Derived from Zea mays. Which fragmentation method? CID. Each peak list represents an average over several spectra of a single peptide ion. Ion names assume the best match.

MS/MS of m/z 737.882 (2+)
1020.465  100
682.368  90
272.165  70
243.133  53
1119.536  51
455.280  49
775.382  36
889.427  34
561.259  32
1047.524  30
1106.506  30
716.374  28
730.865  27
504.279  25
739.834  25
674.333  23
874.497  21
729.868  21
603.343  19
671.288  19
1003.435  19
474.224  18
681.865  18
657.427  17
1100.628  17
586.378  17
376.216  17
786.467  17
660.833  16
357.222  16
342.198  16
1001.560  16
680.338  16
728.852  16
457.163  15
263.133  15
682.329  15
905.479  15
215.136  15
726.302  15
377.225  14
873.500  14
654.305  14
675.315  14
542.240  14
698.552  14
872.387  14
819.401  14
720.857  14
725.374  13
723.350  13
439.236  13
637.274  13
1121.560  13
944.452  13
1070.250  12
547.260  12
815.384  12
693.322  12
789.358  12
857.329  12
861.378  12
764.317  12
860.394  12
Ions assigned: [(1020.465, "y(9)"), (272.165, "y(2)"), (243.133, "b(2)"), (1119.536, "y(10)"), (455.280, "b(4)"), (775.382, "y(7)"), (889.427, "y(8)"), (561.259, "y(5)"), (674.333, "y(6)"), (1003.435, "y(9)-NH3"), (474.224, "y(4)"), (342.198, "internal-EIV"), (728.852, "parent-H2O^2+"), (215.136, "a(2)"), (872.387, "y(8)-NH3")]
Proposed peptides:
1. IEIVMNTLSSDPR - 99%
Monoisotopic mass: 1473.7497 Da | Bonds covered: 9 of 12 | Order not fixed by the main ion series: I1-E2, S10-D11, P12-R13